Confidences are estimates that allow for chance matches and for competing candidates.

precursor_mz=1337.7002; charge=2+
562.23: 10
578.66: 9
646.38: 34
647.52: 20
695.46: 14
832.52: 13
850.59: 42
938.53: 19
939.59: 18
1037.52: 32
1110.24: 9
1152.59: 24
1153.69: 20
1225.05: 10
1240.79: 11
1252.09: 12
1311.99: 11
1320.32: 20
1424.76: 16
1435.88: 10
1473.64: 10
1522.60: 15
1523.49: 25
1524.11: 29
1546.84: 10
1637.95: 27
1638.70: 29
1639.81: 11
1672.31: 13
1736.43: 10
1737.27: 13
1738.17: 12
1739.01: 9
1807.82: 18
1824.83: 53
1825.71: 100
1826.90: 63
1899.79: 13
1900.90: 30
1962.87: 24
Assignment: LLAGTTGVHPYEALVDVYEPGMTLK [90%]
Modified residues: none; Calculated mass: 2673.3724 Da; Precursor mass error: +5.0 ppm; Protein: carboxypeptidase Taq (Tb11.02.0100, Q386R0); Observed mass: 2673.386 Da; Residues whose order the peaks leave open: A3-T5, T6-H9, P10-E12, A13-V15, P20-K25
Ion assignments: y6 at 646.38, b8-H2O at 695.46, b9-H2O at 832.52, b9 at 850.59, y8 at 938.53, y9 at 1037.52, y20^2+ at 1110.24, y10 at 1152.59, y10 M+1 at 1153.69, y23^2+ at 1225.05, y13 at 1435.88, y14-H2O at 1546.84, b16 at 1637.95, y16-NH3 at 1807.82, y16 at 1824.83, b18 at 1899.79

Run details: Sample: Trypanosoma brucei. Recorded for this sample: material: cell lysate; treatment: affinity pull-down with TbUMSBP2 bait; extract: high-salt eluate, SDS-PAGE gel band, tryptic digest. Digested with trypsin. The peptide ions were fragmented by CID; the mass spectrometer was LTQ Orbitrap. Expect fragment mass errors of up to 0.5 m/z.